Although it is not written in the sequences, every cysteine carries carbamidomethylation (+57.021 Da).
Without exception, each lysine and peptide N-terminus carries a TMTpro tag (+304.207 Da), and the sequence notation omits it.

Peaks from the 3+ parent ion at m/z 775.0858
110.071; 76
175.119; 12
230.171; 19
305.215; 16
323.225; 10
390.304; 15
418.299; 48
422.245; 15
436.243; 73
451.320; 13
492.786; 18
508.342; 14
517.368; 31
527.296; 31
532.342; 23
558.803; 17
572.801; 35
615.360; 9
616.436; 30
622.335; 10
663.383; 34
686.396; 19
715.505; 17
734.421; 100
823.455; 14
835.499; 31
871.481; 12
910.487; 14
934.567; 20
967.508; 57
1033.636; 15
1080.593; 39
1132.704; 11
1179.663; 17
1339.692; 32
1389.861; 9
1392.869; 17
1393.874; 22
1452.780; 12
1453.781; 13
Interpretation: INMAHLCVIGSHAVNGVAR (0.99)
Modified residues: only the fixed ones
Elemental formula: C93[13C]7H168N30[15N]2O27S2
Calculated monoisotopic mass: 2322.2374 Da
Matched intensity: 68%
Bond coverage: 14 of 18
Protein: Glycogen phosphorylase, brain form (Pygb, Q8CI94)
Order taken from the database: V14-A18
Fragment ions: 110.071 [H immonium], 175.119 [y1], 305.215 [whole tag], 390.304 [a1], 418.299 [b1], 436.243 [b5^2+], 492.786 [b6^2+], 532.342 [b2], 572.801 [b7^2+], 615.360 [y6], 622.335 [b8^2+], 663.383 [b3], 686.396 [y7], 734.421 [b4], 823.455 [y8], 871.481 [b5], 910.487 [y9], 967.508 [y10], 1080.593 [y11], 1179.663 [y12], 1339.692 [y13], 1452.780 [y14], 1453.781 [y14 13C]

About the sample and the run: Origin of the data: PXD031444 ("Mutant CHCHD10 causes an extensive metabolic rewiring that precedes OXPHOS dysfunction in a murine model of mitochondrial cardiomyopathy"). Sample species: Mus musculus. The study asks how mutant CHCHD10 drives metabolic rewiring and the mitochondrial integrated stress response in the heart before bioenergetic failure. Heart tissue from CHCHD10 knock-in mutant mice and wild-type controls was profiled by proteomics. The sample: material: heart. Protease: trypsin. The instrument in this experiment was Orbitrap Fusion Lumos; ions were fragmented by HCD.